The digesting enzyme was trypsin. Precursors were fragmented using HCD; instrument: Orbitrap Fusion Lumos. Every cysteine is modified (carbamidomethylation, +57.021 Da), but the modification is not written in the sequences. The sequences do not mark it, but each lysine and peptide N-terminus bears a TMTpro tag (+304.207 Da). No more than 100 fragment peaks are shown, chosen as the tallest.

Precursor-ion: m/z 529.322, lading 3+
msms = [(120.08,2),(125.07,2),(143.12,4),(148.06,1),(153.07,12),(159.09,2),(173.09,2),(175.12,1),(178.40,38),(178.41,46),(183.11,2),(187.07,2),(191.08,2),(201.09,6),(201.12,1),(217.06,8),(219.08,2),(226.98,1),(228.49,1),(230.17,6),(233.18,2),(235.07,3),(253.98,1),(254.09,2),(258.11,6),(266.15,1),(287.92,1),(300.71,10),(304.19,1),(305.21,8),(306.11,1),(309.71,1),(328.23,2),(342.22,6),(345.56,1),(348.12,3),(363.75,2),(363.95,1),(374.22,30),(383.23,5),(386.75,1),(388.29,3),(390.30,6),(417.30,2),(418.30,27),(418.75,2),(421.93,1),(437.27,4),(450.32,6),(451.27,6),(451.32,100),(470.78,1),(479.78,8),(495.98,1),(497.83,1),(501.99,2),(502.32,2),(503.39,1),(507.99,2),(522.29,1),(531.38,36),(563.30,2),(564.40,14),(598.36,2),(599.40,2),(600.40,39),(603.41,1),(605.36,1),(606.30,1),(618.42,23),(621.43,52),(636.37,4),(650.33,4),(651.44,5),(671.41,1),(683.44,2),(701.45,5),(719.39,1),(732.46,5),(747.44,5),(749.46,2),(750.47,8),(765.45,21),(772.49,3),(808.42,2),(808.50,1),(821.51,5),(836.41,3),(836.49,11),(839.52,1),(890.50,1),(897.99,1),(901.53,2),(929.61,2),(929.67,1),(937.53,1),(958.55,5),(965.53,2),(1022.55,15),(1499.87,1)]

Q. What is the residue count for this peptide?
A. Its length is 9 residues.

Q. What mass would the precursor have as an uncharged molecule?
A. Taking the proton mass 1.00728 off the m/z and then multiplying by 3 gives 1584.944 Da.

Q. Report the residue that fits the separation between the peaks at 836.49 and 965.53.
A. The residue matching the gap of 129.04 is glutamate (E), residue mass 129.04.

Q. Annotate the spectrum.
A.
y1	451.32
y2	564.40
y3	621.43
y4	750.47
y5	821.51
b1	418.30
b2	531.38
b3	618.42
b4	765.45
b5	836.49
b6	965.53
b7	1022.55
y3-H2O	603.41
y4-H2O	732.46
b3-H2O	600.40
b4-CH4SO	701.45
b4-H2O	747.44
b5-CH4SO	772.49
b6-CH4SO	901.53
b7-CH4SO	958.55
a1	390.30
a2	503.39
a5	808.50
a6	937.53
precursor-CH4SO 3+	507.99
AE-CO internal	173.09
LS-H2O internal	183.11
EG internal	187.07
M[Oxidation]A-CO internal	191.08
AE internal	201.09
LS internal	201.12
SM[Oxidation]-H2O internal	217.06
M[Oxidation]A internal	219.08
SM[Oxidation] internal	235.07
AEG internal	258.11
SM[Oxidation]A internal	306.11
M[Oxidation]AE internal	348.12
tag ion	305.21

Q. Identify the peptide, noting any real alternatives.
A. ILSM[Oxidation]AEGIK
Probability correct: 0.99

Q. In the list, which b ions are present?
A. b1, b2, b3, b4, b5, b6 and b7.

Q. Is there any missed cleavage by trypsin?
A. Missed sites: 0.

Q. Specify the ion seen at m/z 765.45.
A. The ion b4 gives the peak at m/z 765.45; it corresponds to the first 4 residues (ILSM), charge 1+.

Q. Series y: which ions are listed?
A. y1, y2, y3, y4 and y5.